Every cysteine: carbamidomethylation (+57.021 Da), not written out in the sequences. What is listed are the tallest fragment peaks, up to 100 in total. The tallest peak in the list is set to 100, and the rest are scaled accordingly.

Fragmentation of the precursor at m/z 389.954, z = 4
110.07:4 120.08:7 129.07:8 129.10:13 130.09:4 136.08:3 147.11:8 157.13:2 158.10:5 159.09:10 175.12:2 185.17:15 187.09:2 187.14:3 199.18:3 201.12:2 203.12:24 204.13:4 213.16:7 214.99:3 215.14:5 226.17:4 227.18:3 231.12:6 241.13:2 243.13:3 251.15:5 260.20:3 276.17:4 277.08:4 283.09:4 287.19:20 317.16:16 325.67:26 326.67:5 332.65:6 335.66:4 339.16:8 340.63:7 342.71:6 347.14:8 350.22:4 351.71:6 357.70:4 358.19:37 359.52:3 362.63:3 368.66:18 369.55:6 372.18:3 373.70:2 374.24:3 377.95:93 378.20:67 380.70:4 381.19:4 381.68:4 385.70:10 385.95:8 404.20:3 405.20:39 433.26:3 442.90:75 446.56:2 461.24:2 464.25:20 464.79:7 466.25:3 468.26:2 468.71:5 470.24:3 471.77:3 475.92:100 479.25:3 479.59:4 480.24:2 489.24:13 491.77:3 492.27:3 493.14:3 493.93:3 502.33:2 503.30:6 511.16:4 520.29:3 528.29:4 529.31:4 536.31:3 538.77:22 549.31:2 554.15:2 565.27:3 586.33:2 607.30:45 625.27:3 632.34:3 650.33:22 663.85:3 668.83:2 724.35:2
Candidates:
* MVIHVCDEAKNLK, firm
Elemental formula: C66H113N19O20S2
Theoretical neutral mass: 1555.7851 Da
Precursor neutral mass: 1555.787 Da
Labelled peaks:
- imm H, 110.07
- y1-18, 129.10
- y1-17, 130.09
- y1, 147.11
- internal VI-28, 185.17
- a2, 203.12
- internal VI, 213.16
- b2, 231.12
- b4^2+, 241.13
- internal IH, 251.15
- y2, 260.20
- y5^2+, 287.19
- y6-18^2+, 342.71
- internal VIH, 350.22
- y6^2+, 351.71
- y9^3+, 359.52
- y3, 374.24
- precursor-17^4+, 385.70
- precursor-17^4+ 13C, 385.95
- y10^3+, 405.20
- y11^3+, 442.90
- y12^3+, 475.92
- y8^2+, 489.24
- y4, 502.33
- y9^2+, 538.77
- y10^2+, 607.30
- y11^2+, 663.85

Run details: Sample conditions: run type: standard. Fragmentation method: HCD. The sample consists of synthetic peptides.